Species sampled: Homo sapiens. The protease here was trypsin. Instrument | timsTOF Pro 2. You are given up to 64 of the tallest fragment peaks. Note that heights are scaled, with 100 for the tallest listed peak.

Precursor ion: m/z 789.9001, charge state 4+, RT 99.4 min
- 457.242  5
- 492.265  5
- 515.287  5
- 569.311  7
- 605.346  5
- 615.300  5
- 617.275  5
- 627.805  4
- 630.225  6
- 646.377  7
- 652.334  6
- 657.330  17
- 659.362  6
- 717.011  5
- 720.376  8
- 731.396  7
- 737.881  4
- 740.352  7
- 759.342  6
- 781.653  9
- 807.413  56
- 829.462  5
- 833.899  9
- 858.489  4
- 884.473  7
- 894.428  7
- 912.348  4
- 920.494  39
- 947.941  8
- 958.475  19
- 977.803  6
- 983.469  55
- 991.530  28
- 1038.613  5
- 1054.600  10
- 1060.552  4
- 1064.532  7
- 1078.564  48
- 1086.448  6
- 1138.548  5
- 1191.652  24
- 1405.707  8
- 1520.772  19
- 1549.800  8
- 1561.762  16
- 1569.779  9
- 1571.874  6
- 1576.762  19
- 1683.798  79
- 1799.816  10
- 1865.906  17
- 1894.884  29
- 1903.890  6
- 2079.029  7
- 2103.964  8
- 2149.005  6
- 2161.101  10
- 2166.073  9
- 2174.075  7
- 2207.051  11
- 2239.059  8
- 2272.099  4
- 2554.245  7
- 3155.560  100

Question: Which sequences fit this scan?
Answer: KVADALTNAVAHVDDM[Dioxidation]PNALSALSDLHAHK (high, 85%)

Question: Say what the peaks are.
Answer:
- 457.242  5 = ?
- 492.265  5 = y4
- 515.287  5 = ?
- 569.311  7 = ?
- 605.346  5 = y5
- 615.300  5 = ?
- 617.275  5 = ?
- 627.805  4 = ?
- 630.225  6 = ?
- 646.377  7 = ?
- 652.334  6 = ?
- 657.330  17 = ?
- 659.362  6 = ?
- 717.011  5 = ?
- 720.376  8 = y6
- 731.396  7 = ?
- 737.881  4 = ?
- 740.352  7 = ?
- 759.342  6 = ?
- 781.653  9 = ?
- 807.413  56 = y7
- 829.462  5 = ?
- 833.899  9 = b16-NH3 2+
- 858.489  4 = ?
- 884.473  7 = b9
- 894.428  7 = ?
- 912.348  4 = ?
- 920.494  39 = y8
- 947.941  8 = b18 2+
- 958.475  19 = b28 3+
- 977.803  6 = ?
- 983.469  55 = b19 2+
- 991.530  28 = y9
- 1038.613  5 = ?
- 1054.600  10 = b11
- 1060.552  4 = y10-H2O
- 1064.532  7 = ?
- 1078.564  48 = y10
- 1086.448  6 = ?
- 1138.548  5 = ?
- 1191.652  24 = b12
- 1405.707  8 = ?
- 1520.772  19 = b15
- 1549.800  8 = ?
- 1561.762  16 = ?
- 1569.779  9 = ?
- 1571.874  6 = ?
- 1576.762  19 = ?
- 1683.798  79 = b16
- 1799.816  10 = ?
- 1865.906  17 = ?
- 1894.884  29 = b18
- 1903.890  6 = ?
- 2079.029  7 = b20
- 2103.964  8 = ?
- 2149.005  6 = b21-NH3
- 2161.101  10 = ?
- 2166.073  9 = b21
- 2174.075  7 = ?
- 2207.051  11 = ?
- 2239.059  8 = ?
- 2272.099  4 = ?
- 2554.245  7 = ?
- 3155.560  100 = ?

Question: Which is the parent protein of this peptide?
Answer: Hemoglobin subunit alpha (HBA1, P69905), residues 62 to 91.